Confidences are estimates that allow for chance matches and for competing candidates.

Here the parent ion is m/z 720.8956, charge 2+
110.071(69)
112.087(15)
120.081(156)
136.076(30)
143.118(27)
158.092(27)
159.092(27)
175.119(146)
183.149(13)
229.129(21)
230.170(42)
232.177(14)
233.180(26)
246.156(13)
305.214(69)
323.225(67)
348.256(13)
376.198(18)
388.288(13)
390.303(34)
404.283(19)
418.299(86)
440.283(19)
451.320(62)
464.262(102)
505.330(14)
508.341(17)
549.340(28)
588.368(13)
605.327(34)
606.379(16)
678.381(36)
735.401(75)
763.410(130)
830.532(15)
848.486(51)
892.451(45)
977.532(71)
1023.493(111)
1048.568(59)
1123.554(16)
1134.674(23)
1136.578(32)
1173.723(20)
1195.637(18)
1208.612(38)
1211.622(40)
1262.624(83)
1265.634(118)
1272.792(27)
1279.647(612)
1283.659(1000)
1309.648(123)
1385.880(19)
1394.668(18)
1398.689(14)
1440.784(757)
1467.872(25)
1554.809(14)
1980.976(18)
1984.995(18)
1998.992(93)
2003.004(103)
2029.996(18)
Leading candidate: [+304.2071]-LMEGLEAFAR [0.99]
Chemical formula: C58[13C]7H106N14[15N]2O18S; Backbone bonds with an ion: 9 of 9; Observed mass: 1439.777 Da; Residues the ladder does not order: none
Peak labels:
| m/z | ion |
|---|---|
| 112.087 | Imm-R-NH3 |
| 120.081 | Imm-F |
| 158.092 | y1-NH3 |
| 175.119 | y1 |
| 229.129 | y2-NH3 |
| 246.156 | y2 |
| 305.214 | tag ion |
| 376.198 | y3-NH3 |
| 390.303 | a1 |
| 418.299 | b1 |
| 464.262 | y4 |
| 549.340 | b2 |
| 678.381 | b3 |
| 735.401 | b4 |
| 763.410 | y7 |
| 848.486 | b5 |
| 892.451 | y8 |
| 977.532 | b6 |
| 1023.493 | y9 |
| 1048.568 | b7 |
| 1195.637 | b8 |
| 1440.784 | precursor |

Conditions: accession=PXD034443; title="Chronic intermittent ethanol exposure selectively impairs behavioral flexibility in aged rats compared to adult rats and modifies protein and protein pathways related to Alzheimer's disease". The material is from Rattus norvegicus. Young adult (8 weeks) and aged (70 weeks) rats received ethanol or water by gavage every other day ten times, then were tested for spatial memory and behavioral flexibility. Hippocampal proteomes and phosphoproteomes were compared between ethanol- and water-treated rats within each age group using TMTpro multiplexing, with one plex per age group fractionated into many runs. Experimental condition: material: hippocampus; time: aged (70 weeks old at start); tmt mix: ethanol gavage and water gavage rats; fraction: 7. The protease here was trypsin. Mass spectrometer used: Q Exactive HF.